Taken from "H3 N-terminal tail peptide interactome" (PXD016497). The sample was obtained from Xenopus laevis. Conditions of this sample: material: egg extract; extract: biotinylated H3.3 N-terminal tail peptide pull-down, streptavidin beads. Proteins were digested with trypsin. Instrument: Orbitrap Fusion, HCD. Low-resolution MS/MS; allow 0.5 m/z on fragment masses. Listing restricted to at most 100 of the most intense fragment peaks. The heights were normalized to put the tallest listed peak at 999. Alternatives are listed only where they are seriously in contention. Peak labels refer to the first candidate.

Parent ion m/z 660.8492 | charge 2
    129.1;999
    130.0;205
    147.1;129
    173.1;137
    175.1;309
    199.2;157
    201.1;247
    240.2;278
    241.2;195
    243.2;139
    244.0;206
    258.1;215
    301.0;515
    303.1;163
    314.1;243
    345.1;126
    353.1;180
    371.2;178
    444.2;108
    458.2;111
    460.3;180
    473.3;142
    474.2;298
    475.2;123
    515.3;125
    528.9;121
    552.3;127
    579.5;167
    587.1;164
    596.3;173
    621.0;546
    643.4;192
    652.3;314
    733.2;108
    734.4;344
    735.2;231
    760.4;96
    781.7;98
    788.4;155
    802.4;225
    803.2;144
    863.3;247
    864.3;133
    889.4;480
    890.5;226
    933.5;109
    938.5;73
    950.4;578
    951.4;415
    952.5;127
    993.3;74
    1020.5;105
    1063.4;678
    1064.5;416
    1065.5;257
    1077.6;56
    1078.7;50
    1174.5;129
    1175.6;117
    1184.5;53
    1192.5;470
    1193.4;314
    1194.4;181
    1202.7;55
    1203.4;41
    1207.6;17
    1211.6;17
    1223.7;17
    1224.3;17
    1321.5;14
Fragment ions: 175.1 [y1]; 240.2 [b2-H2O]; 258.1 [b2]; 303.1 [y2]; 353.1 [b3-H2O]; 371.2 [b3]; 458.2 [b4]; 474.2 [y4]; 475.2 [y4 isotope]; 587.1 [b5]; 652.3 [p-H2O++]; 734.4 [y6]; 863.3 [y7]; 864.3 [y7 isotope]; 950.4 [y8]; 951.4 [y8 isotope]; 1063.4 [y9]; 1064.5 [y9 isotope]; 1174.5 [y10-H2O]; 1175.6 [y10-H2O isotope]; 1192.5 [y10]; 1193.4 [y10 isotope]
Best match: KELSELFGNQR
Confidence: firm, 99%
Alternative assignments: none found
PTMs: none; Theoretical neutral mass: 1319.6834 Da; Error: +0.4 ppm; Share of listed intensity explained: 43%; Bonds covered: 8 of 10; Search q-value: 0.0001; Stretches of unproven order: L6-F7, G8-N9